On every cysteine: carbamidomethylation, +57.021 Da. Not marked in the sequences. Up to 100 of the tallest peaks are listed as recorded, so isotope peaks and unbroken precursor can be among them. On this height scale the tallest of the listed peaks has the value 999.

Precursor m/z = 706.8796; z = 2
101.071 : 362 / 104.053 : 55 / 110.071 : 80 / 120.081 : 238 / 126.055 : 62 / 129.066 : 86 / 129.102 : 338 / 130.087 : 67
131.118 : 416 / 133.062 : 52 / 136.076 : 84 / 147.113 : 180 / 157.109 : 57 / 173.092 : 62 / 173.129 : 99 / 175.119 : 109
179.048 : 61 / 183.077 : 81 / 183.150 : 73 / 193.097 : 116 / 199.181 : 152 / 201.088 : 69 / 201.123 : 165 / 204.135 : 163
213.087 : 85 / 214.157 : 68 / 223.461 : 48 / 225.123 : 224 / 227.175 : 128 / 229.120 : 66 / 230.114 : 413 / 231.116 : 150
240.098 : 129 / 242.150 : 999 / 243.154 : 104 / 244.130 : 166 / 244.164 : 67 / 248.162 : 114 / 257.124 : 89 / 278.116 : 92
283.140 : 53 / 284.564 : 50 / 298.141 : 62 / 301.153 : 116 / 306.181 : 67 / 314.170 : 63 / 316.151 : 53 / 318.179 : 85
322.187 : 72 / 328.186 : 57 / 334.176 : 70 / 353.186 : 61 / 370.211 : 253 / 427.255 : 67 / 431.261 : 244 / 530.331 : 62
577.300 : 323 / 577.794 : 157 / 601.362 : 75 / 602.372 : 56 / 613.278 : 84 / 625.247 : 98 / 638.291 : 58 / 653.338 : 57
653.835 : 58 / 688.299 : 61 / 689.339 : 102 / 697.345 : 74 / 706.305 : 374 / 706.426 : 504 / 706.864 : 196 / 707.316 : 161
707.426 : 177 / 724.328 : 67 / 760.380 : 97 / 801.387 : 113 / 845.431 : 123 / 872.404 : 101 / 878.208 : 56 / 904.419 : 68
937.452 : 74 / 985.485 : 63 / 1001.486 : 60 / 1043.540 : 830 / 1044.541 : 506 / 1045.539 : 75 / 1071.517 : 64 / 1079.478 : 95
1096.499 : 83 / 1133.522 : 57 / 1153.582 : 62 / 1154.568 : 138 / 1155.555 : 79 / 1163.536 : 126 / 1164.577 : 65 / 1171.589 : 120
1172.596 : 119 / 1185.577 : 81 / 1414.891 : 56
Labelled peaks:
immonium Q 101.071
y(1)-H2O 129.102
y(1)-NH3 130.087
y(1) 147.113
y(2) 204.135
a(2) 214.157
b(2)-NH3 225.123
b(2) 242.150
b(2) iso1 243.154
y(3)-NH3 301.153
y(3) 318.179
b(3)-NH3 353.186
b(3) 370.211
y(4) 431.261
y(5) 530.331
y(11)-H2O 2+ 577.300
y(11)-NH3 2+ 577.794
y(6) 601.362
y(10) 1043.540
y(10) iso1 1044.541
y(10) iso2 1045.539
y(11)-H2O 1153.582
y(11)-NH3 1154.568
y(11) 1171.589
y(11) iso1 1172.596
Top candidate: LQQPDTEAVLNGK
Certainty: 99%
Runners-up: n/a
Chemical formula: C60H101N17O22; Cleavages seen: 8 of 12; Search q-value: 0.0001; Residues the ladder does not order: L1-Q2, P4-E7

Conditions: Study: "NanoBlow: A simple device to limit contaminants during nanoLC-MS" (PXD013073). Organism(s): Mus musculus. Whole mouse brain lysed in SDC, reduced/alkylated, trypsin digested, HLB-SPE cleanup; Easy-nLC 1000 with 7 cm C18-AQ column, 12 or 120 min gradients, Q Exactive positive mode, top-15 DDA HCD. Conditions of this sample: material: brain tryptic digest; dose: 100 ng peptide injected. The peptides come from proteins digested with trypsin. Fragmentation was carried out by HCD, with Q Exactive as the instrument.